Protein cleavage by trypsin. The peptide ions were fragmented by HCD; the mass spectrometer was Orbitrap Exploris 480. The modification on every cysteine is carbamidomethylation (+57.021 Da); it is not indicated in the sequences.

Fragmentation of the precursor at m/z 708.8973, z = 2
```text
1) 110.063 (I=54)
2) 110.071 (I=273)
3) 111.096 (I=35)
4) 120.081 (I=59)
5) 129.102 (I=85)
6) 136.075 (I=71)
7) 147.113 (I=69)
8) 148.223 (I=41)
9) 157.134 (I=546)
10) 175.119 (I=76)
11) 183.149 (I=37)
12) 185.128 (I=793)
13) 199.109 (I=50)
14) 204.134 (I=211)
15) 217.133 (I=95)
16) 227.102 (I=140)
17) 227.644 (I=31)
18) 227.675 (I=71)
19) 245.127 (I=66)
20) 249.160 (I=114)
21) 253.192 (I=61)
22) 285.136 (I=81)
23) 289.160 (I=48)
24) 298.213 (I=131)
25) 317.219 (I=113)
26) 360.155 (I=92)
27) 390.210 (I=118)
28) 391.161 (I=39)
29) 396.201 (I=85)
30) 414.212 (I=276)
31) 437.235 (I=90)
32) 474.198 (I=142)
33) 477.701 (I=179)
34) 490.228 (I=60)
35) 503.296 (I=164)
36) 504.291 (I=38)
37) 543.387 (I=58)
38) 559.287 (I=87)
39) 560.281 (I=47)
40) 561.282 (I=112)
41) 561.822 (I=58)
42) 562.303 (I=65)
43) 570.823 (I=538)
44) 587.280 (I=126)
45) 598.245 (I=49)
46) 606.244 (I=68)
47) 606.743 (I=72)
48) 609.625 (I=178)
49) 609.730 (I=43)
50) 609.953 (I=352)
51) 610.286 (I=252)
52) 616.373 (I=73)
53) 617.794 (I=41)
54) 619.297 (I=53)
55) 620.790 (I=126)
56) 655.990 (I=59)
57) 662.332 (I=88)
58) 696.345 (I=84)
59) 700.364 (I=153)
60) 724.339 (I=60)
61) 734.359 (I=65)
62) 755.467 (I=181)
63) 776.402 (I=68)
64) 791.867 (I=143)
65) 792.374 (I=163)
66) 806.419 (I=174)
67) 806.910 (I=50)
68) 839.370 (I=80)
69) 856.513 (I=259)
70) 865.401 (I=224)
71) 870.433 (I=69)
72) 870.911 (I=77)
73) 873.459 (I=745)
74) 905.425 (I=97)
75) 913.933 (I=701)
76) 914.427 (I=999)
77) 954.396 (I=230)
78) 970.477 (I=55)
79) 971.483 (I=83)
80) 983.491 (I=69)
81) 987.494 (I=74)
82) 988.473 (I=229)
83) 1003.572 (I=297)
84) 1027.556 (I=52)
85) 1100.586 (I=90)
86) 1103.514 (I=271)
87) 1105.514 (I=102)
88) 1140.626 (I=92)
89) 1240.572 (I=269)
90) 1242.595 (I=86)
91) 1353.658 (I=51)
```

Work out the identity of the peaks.
147.113 is y1+ +K, 204.134 is y2+ +G, 317.219 is y3+ +L, 543.387 is y5+ +LL, 755.467 is y7+ +PD, 856.513 is y8+ +T, 1003.572 is y9+ +F, 570.823 is y10++ +H, 414.212 is b3+ +YIH, 561.282 is b4+ +F, 662.332 is b5+ +T, 987.494 is b8+ +PDL, 1100.586 is b9+ +L, 129.102 is y1-H2O+, 561.822 is y10-H2O++, 396.201 is b3-H2O+, 249.160 is a2+, 110.071 is imm. H, 120.081 is imm. F, 136.075 is imm. Y

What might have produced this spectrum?
YIHFTPDLLLGK [confident, 99%]

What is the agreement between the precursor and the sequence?
The error is -0.9 ppm relative to the theoretical m/z of 708.8979.